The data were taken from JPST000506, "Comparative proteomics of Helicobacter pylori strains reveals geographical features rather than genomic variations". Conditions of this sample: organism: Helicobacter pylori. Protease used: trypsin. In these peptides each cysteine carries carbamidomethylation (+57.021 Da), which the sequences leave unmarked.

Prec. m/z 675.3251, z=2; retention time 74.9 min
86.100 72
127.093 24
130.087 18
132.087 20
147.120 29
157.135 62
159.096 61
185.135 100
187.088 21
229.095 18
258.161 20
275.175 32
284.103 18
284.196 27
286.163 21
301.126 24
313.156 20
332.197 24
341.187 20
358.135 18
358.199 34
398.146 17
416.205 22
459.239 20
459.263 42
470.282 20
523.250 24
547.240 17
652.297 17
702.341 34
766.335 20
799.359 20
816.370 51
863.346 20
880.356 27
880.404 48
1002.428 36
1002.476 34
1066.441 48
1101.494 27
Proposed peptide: AIVWNNETM(ox)GAK
How sure: very strong
Other candidates: none
Calculated mass: 1348.6445 Da; Precursor mass error: -6.6 ppm; Backbone bonds with an ion: 6 of 11; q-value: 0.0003; From protein: Elongation factor G (fusA, P56002); Residues: 183-194; Taxon: Helicobacter pylori; Precursor neutral mass: 1348.636 Da
Ions assigned:
- y(3), 275.175
- y(5), 523.250
- y(6), 652.297
- y(7), 766.335
- y(9), 1066.441
- b(3), 284.196
- b(4), 470.282
- y(1)-NH3, 130.087
- y(7)-CH4SO, 702.341
- y(8)-NH3, 863.346
- a(2), 157.135
- int(NNE), 358.135